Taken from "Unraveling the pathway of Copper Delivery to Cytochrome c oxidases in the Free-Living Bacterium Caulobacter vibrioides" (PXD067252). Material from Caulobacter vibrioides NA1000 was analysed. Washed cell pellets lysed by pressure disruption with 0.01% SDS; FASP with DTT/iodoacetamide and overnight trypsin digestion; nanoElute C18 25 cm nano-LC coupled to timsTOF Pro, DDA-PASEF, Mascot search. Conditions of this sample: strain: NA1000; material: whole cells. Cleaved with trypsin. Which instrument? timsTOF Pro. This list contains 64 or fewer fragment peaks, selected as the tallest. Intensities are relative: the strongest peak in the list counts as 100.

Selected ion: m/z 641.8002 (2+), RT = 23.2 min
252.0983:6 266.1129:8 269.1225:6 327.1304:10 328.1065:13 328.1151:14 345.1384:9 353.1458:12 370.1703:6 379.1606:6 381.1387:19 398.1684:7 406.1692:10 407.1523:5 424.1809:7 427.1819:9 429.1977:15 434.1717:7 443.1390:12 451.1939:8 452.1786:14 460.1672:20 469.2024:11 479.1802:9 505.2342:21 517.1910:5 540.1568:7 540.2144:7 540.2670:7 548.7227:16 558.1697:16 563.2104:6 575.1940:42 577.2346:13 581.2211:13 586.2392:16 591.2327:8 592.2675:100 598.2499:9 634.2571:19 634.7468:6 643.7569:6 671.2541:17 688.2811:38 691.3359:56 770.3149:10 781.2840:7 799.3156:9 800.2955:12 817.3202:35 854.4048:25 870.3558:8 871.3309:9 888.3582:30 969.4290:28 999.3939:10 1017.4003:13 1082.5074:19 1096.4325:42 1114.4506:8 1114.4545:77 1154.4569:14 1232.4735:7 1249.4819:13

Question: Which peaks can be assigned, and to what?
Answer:
429.1977,b4
505.2342,y5
592.2675,b5
691.3359,b6
854.4048,y8
969.4290,y9
1082.5074,y10

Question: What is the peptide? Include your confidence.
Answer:
* AEIDYVSGGSER (99%)